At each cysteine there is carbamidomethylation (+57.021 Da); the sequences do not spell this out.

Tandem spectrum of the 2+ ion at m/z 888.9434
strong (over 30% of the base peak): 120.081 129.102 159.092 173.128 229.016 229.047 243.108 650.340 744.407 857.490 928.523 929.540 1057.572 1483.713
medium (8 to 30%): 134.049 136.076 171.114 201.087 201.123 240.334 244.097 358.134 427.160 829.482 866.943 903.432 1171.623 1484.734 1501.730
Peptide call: KTLSQWIAENQDSLGS (90%)
Mods: none
Theoretical neutral mass: 1775.8690 Da
Matched intensity: 59%
Bonds covered: 7 of 15
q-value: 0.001
Protein match: Mannose-6-phosphate isomerase (MPI, P34949)
Organism: Homo sapiens
Stretches of unproven order: K1-W6, D12-S13, L14-S16
Matched peaks: b7 (857.490), b8 (928.523), b9 (1057.572), b6 (744.407), b13-H2O (1483.713), b11++ (650.340), int NQ (243.108), int LS-CO (173.128), imm W (159.092), b13 (1501.730), int NQD (358.134), b10 (1171.623), int AE (201.087), int LS (201.123), int LG (171.114)

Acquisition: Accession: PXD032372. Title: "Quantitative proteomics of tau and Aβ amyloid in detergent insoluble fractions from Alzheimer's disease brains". Origin (species): Homo sapiens. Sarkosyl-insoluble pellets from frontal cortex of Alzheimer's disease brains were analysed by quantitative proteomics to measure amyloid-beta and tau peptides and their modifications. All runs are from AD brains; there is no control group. Sample details: material: frontal cortex; clinical group: Alzheimer's disease. Digestion: Lys-N. Spectra were recorded on Orbitrap Eclipse using HCD fragmentation.